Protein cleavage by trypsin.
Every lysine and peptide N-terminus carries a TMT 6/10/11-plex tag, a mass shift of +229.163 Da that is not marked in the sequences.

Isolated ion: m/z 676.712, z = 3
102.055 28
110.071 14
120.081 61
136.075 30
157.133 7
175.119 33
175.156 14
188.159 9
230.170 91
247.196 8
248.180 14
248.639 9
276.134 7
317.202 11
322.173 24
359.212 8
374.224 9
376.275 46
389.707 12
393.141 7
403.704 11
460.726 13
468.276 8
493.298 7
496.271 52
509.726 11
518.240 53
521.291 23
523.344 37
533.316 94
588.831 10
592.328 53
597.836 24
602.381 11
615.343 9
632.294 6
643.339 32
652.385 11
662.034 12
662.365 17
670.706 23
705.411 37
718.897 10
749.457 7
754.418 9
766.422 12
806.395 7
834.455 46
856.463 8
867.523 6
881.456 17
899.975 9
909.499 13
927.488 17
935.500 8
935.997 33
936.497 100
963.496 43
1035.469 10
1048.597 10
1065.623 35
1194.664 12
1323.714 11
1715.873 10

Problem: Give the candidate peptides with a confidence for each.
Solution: {"SGFALEEPTTFSKR": "99%"}

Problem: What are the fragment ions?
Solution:
Imm-E 102.055
Imm-F 120.081
y1 175.119
tag ion 230.170
internal GFA 276.134
b1 317.202
b2 374.224
a3 493.298
b3 521.291
y7^2 533.316
y8-18^2 588.831
b4 592.328
y8^2 597.836
y3-17 602.381
precursor-18^3 670.706
b5 705.411
y10^2 718.897
y11^2 754.418
b6 834.455
y13^2 856.463
y5 867.523
a7 935.500
b7 963.496
y7-17 1048.597
y7 1065.623
y8 1194.664
y9 1323.714

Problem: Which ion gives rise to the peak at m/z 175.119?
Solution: Peak at m/z 175.119, assigned y1: the last residue (R), charge 1+.

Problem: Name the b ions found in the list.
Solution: b1, b2, b3, b4, b5, b6 and b7.

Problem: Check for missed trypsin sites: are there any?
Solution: Missed after K13; count 1.

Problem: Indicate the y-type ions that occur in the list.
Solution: y1, y5, y7, y8, y9, y10, y11 and y13.